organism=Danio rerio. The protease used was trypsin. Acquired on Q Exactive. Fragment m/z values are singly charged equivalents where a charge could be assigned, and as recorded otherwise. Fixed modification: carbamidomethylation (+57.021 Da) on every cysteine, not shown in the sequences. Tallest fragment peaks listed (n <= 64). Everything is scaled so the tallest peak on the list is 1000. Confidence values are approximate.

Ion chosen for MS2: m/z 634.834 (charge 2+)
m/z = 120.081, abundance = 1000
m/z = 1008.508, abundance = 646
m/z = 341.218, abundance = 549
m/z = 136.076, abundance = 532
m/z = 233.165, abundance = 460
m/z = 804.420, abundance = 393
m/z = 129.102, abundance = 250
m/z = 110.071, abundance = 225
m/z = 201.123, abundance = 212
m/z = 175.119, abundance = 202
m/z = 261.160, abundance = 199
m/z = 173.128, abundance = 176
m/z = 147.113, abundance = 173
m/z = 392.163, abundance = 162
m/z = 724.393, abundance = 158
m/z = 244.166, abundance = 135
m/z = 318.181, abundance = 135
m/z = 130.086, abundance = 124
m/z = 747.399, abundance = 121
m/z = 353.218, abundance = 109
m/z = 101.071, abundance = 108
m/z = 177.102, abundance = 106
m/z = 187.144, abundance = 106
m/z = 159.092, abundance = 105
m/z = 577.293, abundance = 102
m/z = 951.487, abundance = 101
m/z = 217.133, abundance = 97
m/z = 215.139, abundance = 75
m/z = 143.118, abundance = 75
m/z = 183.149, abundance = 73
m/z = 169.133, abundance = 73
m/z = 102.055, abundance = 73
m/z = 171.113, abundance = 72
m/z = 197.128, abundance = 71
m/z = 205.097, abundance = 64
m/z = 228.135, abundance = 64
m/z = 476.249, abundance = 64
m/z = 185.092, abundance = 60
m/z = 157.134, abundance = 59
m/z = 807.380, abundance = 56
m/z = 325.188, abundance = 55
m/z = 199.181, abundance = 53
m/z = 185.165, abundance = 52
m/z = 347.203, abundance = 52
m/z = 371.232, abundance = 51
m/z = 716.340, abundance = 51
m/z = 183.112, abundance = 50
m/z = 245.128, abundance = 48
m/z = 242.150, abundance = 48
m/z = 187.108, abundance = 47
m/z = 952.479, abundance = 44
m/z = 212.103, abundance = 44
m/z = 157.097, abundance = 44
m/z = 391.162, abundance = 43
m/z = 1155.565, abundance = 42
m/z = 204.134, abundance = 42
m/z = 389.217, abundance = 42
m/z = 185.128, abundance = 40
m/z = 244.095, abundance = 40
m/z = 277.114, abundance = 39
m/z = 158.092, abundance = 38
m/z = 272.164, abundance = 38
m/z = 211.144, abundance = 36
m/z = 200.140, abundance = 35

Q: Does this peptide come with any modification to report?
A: No modifications to list.

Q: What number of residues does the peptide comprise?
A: 12 residues.

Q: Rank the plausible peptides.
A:
1. LFGFGGLTETAR - 99%

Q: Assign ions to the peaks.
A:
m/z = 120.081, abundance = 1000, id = imm. F
m/z = 1008.508, abundance = 646, id = y10
m/z = 341.218, abundance = 549, id = unknown
m/z = 136.076, abundance = 532, id = unknown
m/z = 233.165, abundance = 460, id = a2
m/z = 804.420, abundance = 393, id = y8
m/z = 129.102, abundance = 250, id = unknown
m/z = 110.071, abundance = 225, id = unknown
m/z = 201.123, abundance = 212, id = unknown
m/z = 175.119, abundance = 202, id = y1
m/z = 261.160, abundance = 199, id = b2
m/z = 173.128, abundance = 176, id = unknown
m/z = 147.113, abundance = 173, id = unknown
m/z = 392.163, abundance = 162, id = unknown
m/z = 724.393, abundance = 158, id = unknown
m/z = 244.166, abundance = 135, id = unknown
m/z = 318.181, abundance = 135, id = b3
m/z = 130.086, abundance = 124, id = unknown
m/z = 747.399, abundance = 121, id = y7
m/z = 353.218, abundance = 109, id = unknown
m/z = 101.071, abundance = 108, id = unknown
m/z = 177.102, abundance = 106, id = int(FG-CO)
m/z = 187.144, abundance = 106, id = int(LT-CO)
m/z = 159.092, abundance = 105, id = unknown
m/z = 577.293, abundance = 102, id = y5
m/z = 951.487, abundance = 101, id = y9
m/z = 217.133, abundance = 97, id = unknown
m/z = 215.139, abundance = 75, id = int(LT)
m/z = 143.118, abundance = 75, id = int(GL-CO)
m/z = 183.149, abundance = 73, id = unknown
m/z = 169.133, abundance = 73, id = unknown
m/z = 102.055, abundance = 73, id = imm. E
m/z = 171.113, abundance = 72, id = int(GL)
m/z = 197.128, abundance = 71, id = int(LT-H2O)
m/z = 205.097, abundance = 64, id = int(FG)
m/z = 228.135, abundance = 64, id = int(GGL)
m/z = 476.249, abundance = 64, id = y4
m/z = 185.092, abundance = 60, id = unknown
m/z = 157.134, abundance = 59, id = unknown
m/z = 807.380, abundance = 56, id = unknown
m/z = 325.188, abundance = 55, id = unknown
m/z = 199.181, abundance = 53, id = unknown
m/z = 185.165, abundance = 52, id = unknown
m/z = 347.203, abundance = 52, id = y3
m/z = 371.232, abundance = 51, id = unknown
m/z = 716.340, abundance = 51, id = unknown
m/z = 183.112, abundance = 50, id = unknown
m/z = 245.128, abundance = 48, id = unknown
m/z = 242.150, abundance = 48, id = unknown
m/z = 187.108, abundance = 47, id = unknown
m/z = 952.479, abundance = 44, id = unknown
m/z = 212.103, abundance = 44, id = unknown
m/z = 157.097, abundance = 44, id = unknown
m/z = 391.162, abundance = 43, id = unknown
m/z = 1155.565, abundance = 42, id = unknown
m/z = 204.134, abundance = 42, id = unknown
m/z = 389.217, abundance = 42, id = unknown
m/z = 185.128, abundance = 40, id = unknown
m/z = 244.095, abundance = 40, id = unknown
m/z = 277.114, abundance = 39, id = unknown
m/z = 158.092, abundance = 38, id = y1-NH3
m/z = 272.164, abundance = 38, id = unknown
m/z = 211.144, abundance = 36, id = unknown
m/z = 200.140, abundance = 35, id = unknown